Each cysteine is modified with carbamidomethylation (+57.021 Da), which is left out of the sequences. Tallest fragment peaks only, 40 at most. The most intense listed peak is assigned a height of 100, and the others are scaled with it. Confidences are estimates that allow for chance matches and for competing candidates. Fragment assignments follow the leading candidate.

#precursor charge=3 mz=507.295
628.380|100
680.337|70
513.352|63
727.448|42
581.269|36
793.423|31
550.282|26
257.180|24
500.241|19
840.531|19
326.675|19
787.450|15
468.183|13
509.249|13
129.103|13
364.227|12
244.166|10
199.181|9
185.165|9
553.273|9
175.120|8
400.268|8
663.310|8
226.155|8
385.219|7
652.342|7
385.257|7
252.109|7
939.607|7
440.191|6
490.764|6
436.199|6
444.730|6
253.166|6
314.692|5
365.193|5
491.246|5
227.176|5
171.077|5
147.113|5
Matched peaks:
y1-H2O+ 129.10
y1+ 147.11
y2-H2O+ 226.16
y2+ 244.17
int. NH 252.11
y4++ 257.18
y5++ 314.69
y6++ 364.23
int. NHL 365.19
int. DLR 385.22
y3+ 400.27
a4+ 440.19
b4+ 468.18
y4+ 513.35
a5+ 553.27
b5+ 581.27
y5+ 628.38
a6+ 652.34
b6-NH3+ 663.31
b6+ 680.34
y6+ 727.45
b7+ 793.42
y7+ 840.53
y8+ 939.61
Peptide: TDNHLVLVDLRPK (99%)
Modified residues: none | Formula: C67H114N20O20 | Intensity explained: 76% | Bond coverage: 9 of 12 | Protein's organism: Homo sapiens | Observed mass: 1518.863 Da | Order not shown by the fragments: T1-H4

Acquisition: The sample under study is from Homo sapiens. Fragmentation used: HCD.